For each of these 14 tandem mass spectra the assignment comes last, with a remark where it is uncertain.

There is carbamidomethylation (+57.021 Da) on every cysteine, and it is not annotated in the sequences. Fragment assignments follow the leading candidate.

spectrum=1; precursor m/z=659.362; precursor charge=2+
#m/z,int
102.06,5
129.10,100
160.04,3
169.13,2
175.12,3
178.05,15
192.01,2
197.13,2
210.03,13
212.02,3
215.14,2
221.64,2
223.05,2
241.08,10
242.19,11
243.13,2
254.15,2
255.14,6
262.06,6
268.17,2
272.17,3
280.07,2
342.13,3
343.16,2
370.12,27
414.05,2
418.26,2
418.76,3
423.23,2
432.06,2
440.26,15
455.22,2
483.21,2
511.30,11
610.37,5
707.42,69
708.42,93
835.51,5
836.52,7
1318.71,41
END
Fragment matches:
- y1, 175.12
- y2, 272.17
- y4, 440.26
- y5, 511.30
- y6, 610.37
- y7, 707.42
- y8, 835.51
- y8^2, 418.26
- b2, 241.08
- b3, 370.12
- b4, 483.21
- y2-17, 255.14
- y4-17, 423.23
- a3, 342.13
- a4, 455.22
- PVA internal, 268.17
- imm E, 102.06
Best match: (pyro)-QEELKPVAPAPR (99%)
Elemental formula: C59H96N16O18 | Share of listed intensity explained: 35% | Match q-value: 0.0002

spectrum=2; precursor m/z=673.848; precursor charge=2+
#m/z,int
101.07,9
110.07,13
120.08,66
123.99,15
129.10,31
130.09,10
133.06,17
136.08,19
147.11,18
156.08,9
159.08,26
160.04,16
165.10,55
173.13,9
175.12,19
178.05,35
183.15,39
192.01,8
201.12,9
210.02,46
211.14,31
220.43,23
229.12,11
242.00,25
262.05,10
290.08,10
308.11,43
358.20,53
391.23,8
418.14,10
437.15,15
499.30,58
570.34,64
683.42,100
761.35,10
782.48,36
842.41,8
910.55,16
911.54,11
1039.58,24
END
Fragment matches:
- y1, 175.12
- y4, 499.30
- y5, 570.34
- y6, 683.42
- y7, 782.48
- y8, 910.55
- y9, 1039.58
- b2, 308.11
- b3, 437.15
- PL-28 internal, 183.15
- PL internal, 211.14
- CE internal, 290.08
- CEQ internal, 418.14
- imm Q, 101.07
- imm F, 120.08
Best match: FCEQVIAPLNR (80%); else FCEQVLAPLNR (20%)
These differ only by I and L, which have the same mass.

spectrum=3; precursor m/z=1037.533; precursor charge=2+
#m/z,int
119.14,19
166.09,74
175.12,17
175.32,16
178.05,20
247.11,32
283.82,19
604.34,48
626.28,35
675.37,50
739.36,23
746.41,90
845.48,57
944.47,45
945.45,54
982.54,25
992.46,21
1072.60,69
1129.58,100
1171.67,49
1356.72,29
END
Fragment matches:
- y1, 175.12
- y6, 604.34
- y7, 675.37
- y8, 746.41
- y9, 845.48
- y11, 1072.60
- y12, 1171.67
- b2, 247.11
Best match: VM(ox)TSGPENAVNLVAAGSTLAR (90%)
Elemental formula: C86H148N26O31S | Share of listed intensity explained: 46% | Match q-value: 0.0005

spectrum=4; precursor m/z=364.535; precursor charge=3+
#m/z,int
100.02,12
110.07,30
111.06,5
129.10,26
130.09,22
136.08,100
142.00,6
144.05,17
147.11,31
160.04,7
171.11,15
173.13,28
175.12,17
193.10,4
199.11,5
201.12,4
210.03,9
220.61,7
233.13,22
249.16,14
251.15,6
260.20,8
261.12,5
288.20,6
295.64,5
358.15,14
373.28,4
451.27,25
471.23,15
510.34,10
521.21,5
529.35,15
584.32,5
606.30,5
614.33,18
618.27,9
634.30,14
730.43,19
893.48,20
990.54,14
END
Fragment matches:
- y1, 147.11
- y2, 260.20
- y3, 373.28
- y4, 510.34
- y6, 730.43
- y7, 893.48
- y8, 990.54
- b2, 199.11
- y1-18, 129.10
- y1-17, 130.09
- a2, 171.11
- PY-28 internal, 233.13
- HL internal, 251.15
- PY internal, 261.12
- GYH internal, 358.15
- GYHL internal, 471.23
- YGYH internal, 521.21
- PYGYH internal, 618.27
- imm H, 110.07
- imm Y, 136.08
Best match: TPYGYHLIK (99%)
Elemental formula: C53H78N12O13 | Share of listed intensity explained: 63% | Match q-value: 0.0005

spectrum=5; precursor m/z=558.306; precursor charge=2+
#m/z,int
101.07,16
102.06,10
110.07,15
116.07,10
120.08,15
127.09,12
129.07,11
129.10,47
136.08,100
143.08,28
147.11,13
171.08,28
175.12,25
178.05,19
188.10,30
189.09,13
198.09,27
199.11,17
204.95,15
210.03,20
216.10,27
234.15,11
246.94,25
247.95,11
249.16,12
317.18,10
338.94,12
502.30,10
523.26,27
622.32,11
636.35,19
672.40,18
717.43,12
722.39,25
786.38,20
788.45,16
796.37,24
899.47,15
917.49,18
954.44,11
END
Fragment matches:
- y1, 175.12
- y6, 717.43
- y7, 788.45
- y8, 917.49
- b2, 199.11
- imm Q, 101.07
- imm E, 102.06
Best match: TPEATVIQTR (90%)
Elemental formula: C47H82N14O17 | Share of listed intensity explained: 14% | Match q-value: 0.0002

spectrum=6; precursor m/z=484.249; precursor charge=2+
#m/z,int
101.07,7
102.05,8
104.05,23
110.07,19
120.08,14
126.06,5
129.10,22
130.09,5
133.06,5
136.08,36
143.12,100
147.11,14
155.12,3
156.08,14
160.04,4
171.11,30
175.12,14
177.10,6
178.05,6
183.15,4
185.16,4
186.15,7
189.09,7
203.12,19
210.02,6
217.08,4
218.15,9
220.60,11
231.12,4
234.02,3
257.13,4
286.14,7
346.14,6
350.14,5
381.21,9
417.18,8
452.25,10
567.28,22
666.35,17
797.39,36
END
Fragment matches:
- y1, 147.11
- y2, 218.15
- y3, 381.21
- y4, 452.25
- y5, 567.28
- y6, 666.35
- y7, 797.39
- b2, 171.11
- y1-18, 129.10
- y1-17, 130.09
- a2, 143.12
- VM-28 internal, 203.12
- VM internal, 231.12
- VDA internal, 286.14
- MVD internal, 346.14
- DAY internal, 350.14
- MVDA internal, 417.18
- imm M, 104.05
- imm Y, 136.08
Best match: AVMVDAYAK (99%)
Elemental formula: C43H70N10O13S | Share of listed intensity explained: 71% | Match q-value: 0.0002

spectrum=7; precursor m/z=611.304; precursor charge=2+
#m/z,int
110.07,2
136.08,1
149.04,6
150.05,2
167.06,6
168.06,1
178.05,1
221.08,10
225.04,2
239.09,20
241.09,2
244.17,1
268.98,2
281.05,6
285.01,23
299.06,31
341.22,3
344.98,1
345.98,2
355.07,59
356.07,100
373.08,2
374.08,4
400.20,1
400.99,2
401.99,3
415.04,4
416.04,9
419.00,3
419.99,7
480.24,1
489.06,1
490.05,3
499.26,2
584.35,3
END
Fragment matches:
- y2, 244.17
- y3, 341.22
- y8^2, 480.24
- b3, 400.20
- imm H, 110.07
- imm Y, 136.08
Best match: VYHTEHNPPK (90%)
Elemental formula: C55H80N16O16 | Share of listed intensity explained: 3% | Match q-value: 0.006

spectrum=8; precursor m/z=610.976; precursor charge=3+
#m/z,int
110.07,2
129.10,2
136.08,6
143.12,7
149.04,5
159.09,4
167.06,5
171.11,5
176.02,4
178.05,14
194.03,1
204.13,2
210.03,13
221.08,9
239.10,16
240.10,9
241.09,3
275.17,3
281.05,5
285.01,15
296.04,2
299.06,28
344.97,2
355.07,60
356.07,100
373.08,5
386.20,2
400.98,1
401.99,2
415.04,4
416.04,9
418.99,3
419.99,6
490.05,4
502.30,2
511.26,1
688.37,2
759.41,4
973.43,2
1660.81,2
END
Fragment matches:
- y2, 204.13
- y3, 275.17
- y5, 502.30
- y6, 688.37
- y7, 759.41
- y16, 1660.81
- b2, 171.11
- b10, 973.43
- y1-18, 129.10
- y4-17, 386.20
- a2, 143.12
- imm H, 110.07
- imm Y, 136.08
- imm W, 159.09
Best match: VAYSGAHDATVAWVQAGK (90%)
Elemental formula: C82H123N23O25 | Share of listed intensity explained: 12% | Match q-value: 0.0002

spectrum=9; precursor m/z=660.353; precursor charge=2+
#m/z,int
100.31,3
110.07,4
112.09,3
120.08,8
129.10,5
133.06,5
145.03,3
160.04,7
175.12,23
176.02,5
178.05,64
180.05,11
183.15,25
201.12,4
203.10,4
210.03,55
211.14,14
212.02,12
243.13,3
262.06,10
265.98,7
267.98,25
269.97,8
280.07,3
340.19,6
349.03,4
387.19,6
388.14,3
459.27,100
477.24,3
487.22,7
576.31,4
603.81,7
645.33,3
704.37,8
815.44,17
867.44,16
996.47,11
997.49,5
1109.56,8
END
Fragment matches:
- y1, 175.12
- y4, 477.24
- y5, 576.31
- y6, 704.37
- y7, 867.44
- y8, 996.47
- y9, 1109.56
- y10^2, 603.81
- b2, 211.14
- a2, 183.15
- PLE internal, 340.19
- imm R-17, 112.09
Best match: LPLEYQVNSTR (99%)
Elemental formula: C58H94N16O19 | Share of listed intensity explained: 25% | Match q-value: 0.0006

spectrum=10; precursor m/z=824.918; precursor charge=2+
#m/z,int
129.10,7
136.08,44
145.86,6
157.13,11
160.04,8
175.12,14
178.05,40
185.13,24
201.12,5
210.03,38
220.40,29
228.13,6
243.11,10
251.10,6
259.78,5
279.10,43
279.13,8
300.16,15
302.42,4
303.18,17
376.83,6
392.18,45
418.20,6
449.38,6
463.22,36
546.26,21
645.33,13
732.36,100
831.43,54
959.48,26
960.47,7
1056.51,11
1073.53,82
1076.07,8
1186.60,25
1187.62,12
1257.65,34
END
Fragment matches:
- y1, 175.12
- y2, 303.18
- y4, 546.26
- y5, 645.33
- y6, 732.36
- y7, 831.43
- y8, 959.48
- y9, 1073.53
- y10, 1186.60
- y11, 1257.65
- b2, 279.10
- b3, 392.18
- b4, 463.22
- y9-17, 1056.51
- a2, 251.10
- IA-28 internal, 157.13
- IA internal, 185.13
- LN internal, 228.13
- NQ internal, 243.11
- DIA internal, 300.16
- imm Y, 136.08
Best match: YDIALNQVSVNEQR (99%)
Elemental formula: C70H113N21O25 | Share of listed intensity explained: 77% | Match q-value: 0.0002

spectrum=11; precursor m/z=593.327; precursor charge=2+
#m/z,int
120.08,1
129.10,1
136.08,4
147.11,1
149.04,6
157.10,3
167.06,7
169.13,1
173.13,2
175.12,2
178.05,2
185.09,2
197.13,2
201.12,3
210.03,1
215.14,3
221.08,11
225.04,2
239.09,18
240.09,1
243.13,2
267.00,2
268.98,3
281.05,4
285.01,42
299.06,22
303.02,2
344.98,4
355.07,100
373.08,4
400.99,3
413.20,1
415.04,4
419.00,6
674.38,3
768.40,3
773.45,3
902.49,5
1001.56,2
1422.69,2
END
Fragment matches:
- y1, 175.12
- y6, 674.38
- y7, 773.45
- y8, 902.49
- y9, 1001.56
- b2, 185.09
- b4, 413.20
- a2, 157.10
Best match: SPVEVSADILR (90%)
Elemental formula: C51H88N14O18 | Share of listed intensity explained: 7% | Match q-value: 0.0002

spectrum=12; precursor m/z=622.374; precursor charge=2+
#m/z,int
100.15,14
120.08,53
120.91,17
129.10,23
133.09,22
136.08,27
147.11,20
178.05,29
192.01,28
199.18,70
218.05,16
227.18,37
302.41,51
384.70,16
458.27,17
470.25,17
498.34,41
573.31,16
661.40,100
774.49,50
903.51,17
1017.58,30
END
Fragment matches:
- y4, 498.34
- y5, 661.40
- y6, 774.49
- y7, 903.51
- y8, 1017.58
- b2, 227.18
- b4, 470.25
- a2, 199.18
- imm Y, 136.08
Best match: LLNELYPLLR (99%)
Elemental formula: C59H98N14O15 | Share of listed intensity explained: 55% | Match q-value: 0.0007

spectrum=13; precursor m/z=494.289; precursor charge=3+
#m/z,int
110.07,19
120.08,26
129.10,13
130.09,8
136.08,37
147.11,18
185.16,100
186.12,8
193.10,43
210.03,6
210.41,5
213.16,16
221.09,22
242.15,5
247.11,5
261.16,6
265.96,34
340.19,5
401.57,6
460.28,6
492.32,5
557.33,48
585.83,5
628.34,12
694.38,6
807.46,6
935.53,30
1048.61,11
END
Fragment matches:
- y1, 147.11
- y4, 460.28
- y5, 557.33
- y6, 694.38
- y7, 807.46
- y9, 935.53
- y10, 1048.61
- b2, 213.16
- y1-18, 129.10
- y1-17, 130.09
- a2, 185.16
- GY-28 internal, 193.10
- GY internal, 221.09
- LGA internal, 242.15
- PEL internal, 340.19
- imm H, 110.07
- imm Y, 136.08
Best match: LVGYLGALHPELAK (99%)
Elemental formula: C70H113N17O18 | Share of listed intensity explained: 77% | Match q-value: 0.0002

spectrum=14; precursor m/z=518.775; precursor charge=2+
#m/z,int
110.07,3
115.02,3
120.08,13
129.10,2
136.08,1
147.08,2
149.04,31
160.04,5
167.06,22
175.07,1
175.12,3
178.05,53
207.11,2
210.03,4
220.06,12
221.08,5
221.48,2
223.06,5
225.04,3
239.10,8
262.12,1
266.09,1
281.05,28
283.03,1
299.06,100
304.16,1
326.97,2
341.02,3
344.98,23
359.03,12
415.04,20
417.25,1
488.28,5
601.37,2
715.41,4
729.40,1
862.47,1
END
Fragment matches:
- y1, 175.12
- y2, 304.16
- y3, 417.25
- y4, 488.28
- y5, 601.37
- y6, 715.41
- y7, 862.47
- b2, 175.07
- a2, 147.08
- imm F, 120.08
Best match: SSFNLAIER (90%)
Elemental formula: C45H73N13O15 | Share of listed intensity explained: 9% | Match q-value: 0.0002

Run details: Proteolysis: trypsin. Mass spectrometer used: Orbitrap Fusion. Charge deconvolution was applied to those fragments whose charge was readable.